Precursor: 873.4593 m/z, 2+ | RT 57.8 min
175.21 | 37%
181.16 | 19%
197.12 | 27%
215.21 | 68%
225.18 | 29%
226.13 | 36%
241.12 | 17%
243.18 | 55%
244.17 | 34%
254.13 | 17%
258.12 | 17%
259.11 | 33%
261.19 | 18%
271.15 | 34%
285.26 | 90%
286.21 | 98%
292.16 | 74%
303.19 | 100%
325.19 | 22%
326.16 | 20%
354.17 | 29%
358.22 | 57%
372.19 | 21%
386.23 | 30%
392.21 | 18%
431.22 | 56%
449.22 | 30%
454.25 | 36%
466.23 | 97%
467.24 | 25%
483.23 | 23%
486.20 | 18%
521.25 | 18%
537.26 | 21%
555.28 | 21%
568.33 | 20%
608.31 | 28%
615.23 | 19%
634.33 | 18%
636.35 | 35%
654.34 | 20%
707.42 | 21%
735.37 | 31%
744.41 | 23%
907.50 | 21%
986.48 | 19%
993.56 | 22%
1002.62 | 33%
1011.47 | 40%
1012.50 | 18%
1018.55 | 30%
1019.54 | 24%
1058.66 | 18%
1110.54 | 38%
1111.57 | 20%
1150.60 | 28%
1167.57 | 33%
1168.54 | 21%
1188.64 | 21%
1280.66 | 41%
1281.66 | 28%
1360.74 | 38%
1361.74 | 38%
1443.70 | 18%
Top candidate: unidentified
Observed mass: 1744.904 Da

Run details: Species of origin: Homo sapiens. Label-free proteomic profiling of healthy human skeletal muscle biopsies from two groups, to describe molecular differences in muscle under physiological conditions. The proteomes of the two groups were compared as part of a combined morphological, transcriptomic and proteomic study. Sample details: material: skeletal muscle biopsy; clinical group: healthy (no neuromuscular disorder); extract: whole tissue protein lysate, tryptic digest. Protein digestion was performed with trypsin. Run on Orbitrap Fusion Lumos, fragmented with HCD. MS2 resolution: low (0.5 m/z tolerance).